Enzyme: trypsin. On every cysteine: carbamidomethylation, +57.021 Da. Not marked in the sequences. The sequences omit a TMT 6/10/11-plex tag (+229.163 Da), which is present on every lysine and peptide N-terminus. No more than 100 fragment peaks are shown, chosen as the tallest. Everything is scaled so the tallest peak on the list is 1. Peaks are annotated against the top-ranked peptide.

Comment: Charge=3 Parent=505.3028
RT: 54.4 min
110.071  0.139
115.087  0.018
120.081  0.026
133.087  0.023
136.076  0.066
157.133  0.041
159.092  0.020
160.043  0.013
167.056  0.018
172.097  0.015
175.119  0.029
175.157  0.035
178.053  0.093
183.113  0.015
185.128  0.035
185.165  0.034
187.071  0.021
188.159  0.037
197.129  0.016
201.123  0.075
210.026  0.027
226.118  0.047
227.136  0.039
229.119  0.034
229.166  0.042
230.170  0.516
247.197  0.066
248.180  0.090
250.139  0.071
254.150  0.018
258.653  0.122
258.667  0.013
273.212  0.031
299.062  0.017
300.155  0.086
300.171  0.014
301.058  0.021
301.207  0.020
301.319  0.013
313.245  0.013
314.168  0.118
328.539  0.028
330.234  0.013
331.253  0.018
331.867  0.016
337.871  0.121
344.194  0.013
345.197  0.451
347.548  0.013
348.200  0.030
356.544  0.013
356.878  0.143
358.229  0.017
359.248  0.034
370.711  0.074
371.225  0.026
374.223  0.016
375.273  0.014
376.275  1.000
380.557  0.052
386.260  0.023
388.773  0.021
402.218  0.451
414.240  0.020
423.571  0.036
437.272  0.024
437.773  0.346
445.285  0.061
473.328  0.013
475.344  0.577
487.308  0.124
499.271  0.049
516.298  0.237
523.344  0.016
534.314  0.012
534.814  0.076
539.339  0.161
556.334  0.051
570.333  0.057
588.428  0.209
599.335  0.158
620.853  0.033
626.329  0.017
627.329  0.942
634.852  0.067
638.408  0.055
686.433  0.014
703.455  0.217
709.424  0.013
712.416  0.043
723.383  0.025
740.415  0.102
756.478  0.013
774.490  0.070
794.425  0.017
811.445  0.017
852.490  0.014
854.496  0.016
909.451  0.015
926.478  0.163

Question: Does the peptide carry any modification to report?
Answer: Yes, this peptide carries deamidation on N1.

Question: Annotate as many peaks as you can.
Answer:
- 376.275: y1
- 475.344: y2
- 588.428: y3
- 703.455: y4
- 774.490: y5
- 345.197: b1
- 402.218: b2
- 499.271: b3
- 627.329: b4
- 740.415: b5
- 811.445: b6
- 926.478: b7
- 359.248: y1-17
- 686.433: y4-17
- 756.478: y5-18
- 723.383: b5-17
- 794.425: b6-17
- 909.451: b7-17
- 374.223: a2
- 599.335: a4
- 712.416: a5
- 157.133: internal LA-28
- 185.128: internal LA
- 187.071: internal AD
- 201.123: internal DL-28
- 226.118: internal PQ
- 229.119: internal DL
- 300.155: internal LAD
- 230.170: cleaved tag

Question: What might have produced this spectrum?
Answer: N[+0.9840]GPQLADLVK (confidence 99%)